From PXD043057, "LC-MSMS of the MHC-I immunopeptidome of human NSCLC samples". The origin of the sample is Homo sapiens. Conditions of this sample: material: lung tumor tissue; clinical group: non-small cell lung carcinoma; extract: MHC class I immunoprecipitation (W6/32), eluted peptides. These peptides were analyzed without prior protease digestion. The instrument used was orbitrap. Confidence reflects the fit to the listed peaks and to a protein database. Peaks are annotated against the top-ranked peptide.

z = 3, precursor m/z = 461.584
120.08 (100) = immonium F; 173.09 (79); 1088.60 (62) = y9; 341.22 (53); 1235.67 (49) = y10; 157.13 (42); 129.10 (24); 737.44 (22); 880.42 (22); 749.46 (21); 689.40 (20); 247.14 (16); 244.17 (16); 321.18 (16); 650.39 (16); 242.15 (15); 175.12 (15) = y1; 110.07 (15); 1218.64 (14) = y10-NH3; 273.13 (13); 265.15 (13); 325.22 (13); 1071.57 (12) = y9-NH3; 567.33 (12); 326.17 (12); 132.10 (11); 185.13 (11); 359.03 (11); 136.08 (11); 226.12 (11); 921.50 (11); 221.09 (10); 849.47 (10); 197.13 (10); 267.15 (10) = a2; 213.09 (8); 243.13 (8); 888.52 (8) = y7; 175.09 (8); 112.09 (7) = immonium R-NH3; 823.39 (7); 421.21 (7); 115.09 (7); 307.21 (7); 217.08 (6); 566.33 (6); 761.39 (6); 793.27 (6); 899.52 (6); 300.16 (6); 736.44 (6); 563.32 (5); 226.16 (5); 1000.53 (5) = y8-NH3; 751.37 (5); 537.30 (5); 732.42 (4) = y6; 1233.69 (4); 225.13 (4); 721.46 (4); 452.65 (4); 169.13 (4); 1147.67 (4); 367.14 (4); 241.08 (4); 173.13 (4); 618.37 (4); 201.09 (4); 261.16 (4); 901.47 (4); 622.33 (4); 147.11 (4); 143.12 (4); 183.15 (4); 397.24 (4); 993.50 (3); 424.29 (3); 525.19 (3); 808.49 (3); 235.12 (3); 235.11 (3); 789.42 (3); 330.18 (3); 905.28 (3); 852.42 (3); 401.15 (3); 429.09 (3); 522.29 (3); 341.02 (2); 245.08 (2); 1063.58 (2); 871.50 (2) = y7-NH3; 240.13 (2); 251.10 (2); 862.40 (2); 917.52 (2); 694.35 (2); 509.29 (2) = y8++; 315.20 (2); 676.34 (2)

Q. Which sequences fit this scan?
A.
  FFAERLNKAMR [99%]

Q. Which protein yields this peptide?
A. Annexin A11 (ANXA11, P50995), residues 435 to 445.

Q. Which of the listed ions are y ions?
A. y1, y6, y7, y8, y9 and y10.

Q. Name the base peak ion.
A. You are looking at immonium F at m/z 120.08, which corresponds to the immonium ion of phenylalanine.

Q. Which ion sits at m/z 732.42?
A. mz=732.42; ion=y6; description=the last 6 residues (LNKAMR), charge 1+